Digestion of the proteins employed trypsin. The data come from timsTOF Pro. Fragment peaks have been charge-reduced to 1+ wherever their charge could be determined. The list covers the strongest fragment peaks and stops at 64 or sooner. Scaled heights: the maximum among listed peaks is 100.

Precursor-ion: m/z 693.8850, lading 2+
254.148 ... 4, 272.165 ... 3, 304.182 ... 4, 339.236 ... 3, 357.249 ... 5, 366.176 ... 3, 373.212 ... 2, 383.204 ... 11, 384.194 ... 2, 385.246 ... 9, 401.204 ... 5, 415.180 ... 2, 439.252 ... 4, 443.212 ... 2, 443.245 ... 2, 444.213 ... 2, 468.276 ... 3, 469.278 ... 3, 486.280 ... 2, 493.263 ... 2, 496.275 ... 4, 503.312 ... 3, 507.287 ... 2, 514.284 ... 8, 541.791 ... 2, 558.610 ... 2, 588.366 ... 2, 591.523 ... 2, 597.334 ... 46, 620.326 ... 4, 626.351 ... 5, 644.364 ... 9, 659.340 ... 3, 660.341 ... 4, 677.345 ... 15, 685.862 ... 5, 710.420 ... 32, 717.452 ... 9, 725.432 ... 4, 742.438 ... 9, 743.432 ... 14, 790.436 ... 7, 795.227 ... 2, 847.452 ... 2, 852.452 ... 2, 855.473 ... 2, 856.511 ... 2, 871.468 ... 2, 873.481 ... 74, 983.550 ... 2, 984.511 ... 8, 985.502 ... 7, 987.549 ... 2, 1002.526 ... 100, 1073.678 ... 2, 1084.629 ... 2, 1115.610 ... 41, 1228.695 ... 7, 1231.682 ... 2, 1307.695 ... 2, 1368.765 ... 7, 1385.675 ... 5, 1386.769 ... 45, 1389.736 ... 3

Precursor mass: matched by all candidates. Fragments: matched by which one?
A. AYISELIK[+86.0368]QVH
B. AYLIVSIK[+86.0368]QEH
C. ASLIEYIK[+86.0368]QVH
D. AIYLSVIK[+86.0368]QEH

C, sequence ASLIEYIK[+86.0368]QVH. In terms of matched b and y ions, the counts are 6 for A, 1 for B, 13 for C and 1 for D.

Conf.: 90%
Interpreted peaks: b3-H2O = 254.15, b3 = 272.17, a4 = 357.25, y3-NH3 = 366.18, y3 = 383.20, b4 = 385.25, b5-H2O = 496.28, b5 = 514.28, y4 = 597.33, int EYIK[+86.0368] = 620.33, b6-H2O = 659.34, b6 = 677.35, y5 = 710.42, b7 = 790.44, y6 = 873.48, y7-H2O = 984.51, y7-NH3 = 985.50, b8-NH3 = 987.55, y7 = 1002.53, y8 = 1115.61, y9 = 1228.70, b10 = 1231.68, precursor = 1386.77